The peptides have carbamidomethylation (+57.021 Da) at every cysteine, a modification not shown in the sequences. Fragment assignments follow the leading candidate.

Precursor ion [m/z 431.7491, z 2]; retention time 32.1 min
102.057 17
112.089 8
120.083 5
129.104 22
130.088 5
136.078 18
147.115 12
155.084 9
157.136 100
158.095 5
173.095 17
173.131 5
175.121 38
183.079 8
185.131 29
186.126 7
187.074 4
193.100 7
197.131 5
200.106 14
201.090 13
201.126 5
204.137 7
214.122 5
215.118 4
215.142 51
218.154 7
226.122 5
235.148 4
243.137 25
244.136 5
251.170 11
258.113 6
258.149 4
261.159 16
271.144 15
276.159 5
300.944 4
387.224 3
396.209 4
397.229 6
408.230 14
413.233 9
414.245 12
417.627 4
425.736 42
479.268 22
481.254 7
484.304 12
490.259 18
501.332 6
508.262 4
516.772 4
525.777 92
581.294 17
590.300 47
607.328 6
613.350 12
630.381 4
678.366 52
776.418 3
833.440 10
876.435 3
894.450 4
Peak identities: F immonium (120.083), y1-H2O (129.104), y1-NH3 (130.088), y1 (147.115), a2 (157.136), b2 (185.131), y2 (261.159), internal AQA (271.144), y3 (408.230), y4 (479.268), y5-NH3 (590.300), y5 (607.328), y6 (678.366)
Candidate: AIAQAFNK
Match confidence: near certain, 99%
Competing matches: none
Modified residues: none; Elemental formula: C39H63N11O11; Calculated mass: 861.4709 Da; Precursor mass error: +14.8 ppm; Explained intensity: 37%; Bonds covered: 6 of 7; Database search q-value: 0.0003; Measured neutral mass: 861.484 Da; Order taken from the database: A1-I2

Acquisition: Conditions of this sample: material: bacterial cells; medium: meat simulation medium; time: exponential growth phase. Protein digestion was performed with trypsin. How were the spectra acquired? On Q Exactive HF-X, using HCD.